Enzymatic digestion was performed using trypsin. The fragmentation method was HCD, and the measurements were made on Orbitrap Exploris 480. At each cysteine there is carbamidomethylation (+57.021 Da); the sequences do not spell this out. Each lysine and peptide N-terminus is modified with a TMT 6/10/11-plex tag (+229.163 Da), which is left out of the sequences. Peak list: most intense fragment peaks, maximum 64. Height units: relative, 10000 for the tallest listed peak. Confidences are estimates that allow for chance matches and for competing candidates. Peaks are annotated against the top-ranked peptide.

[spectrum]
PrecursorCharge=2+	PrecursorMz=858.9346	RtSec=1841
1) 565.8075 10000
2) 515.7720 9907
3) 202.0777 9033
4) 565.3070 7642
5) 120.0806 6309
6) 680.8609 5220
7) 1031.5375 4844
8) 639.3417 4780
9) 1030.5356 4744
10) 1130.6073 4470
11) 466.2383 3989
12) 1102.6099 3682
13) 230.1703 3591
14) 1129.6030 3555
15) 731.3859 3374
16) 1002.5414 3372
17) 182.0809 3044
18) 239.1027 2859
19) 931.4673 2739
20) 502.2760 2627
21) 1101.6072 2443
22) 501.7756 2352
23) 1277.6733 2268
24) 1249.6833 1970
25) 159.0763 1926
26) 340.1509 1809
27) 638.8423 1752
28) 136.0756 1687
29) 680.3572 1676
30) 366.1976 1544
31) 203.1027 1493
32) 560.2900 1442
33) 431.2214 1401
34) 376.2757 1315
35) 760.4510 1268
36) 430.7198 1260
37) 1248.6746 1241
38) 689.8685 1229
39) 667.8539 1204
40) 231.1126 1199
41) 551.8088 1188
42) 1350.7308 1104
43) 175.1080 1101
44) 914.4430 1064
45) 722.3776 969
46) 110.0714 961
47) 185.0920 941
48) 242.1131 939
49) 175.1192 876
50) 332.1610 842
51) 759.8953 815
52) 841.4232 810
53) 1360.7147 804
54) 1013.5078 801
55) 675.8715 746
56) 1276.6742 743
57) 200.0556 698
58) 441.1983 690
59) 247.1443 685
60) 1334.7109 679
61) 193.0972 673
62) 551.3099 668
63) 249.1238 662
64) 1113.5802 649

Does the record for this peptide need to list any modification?
No, none to report.

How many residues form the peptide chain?
It contains 13 residues.

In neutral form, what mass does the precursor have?
1715.855 Da, which is the difference m/z − 1.00728 multiplied by 2.

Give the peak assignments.
y1 +Y 182.0809, y2 +G 239.1027, y3 +T 340.1509, y4 +T 441.1983, b4 731.3859, b6 +EA 931.4673, b6++ 466.2383, b7 +V 1030.5356, b7++ 515.7720, b8 +V 1129.6030, b8++ 565.3070, b9 +F 1276.6742, b9++ 638.8423, b6-NH3 914.4430, b7-NH3 1013.5078, b10-H2O++ 680.3572, a7 1002.5414, a8 1101.6072, a9 1248.6746, TG internal 159.0763, TT-CO internal 175.1080, TT-H2O internal 185.0920, TT internal 203.1027, FT-H2O internal 231.1126, VF internal 247.1443, FT internal 249.1238, Imm-F 120.0806, Imm-Y 136.0756, whole tag 230.1703, b8++ isotope 565.8075, b7 isotope 1031.5375, b8 isotope 1130.6073

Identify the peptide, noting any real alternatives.
RTEDEAVVFTTGY
How sure: firm

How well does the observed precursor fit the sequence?
Taking 858.9357 as the calculated m/z, the error equals -1.3 ppm.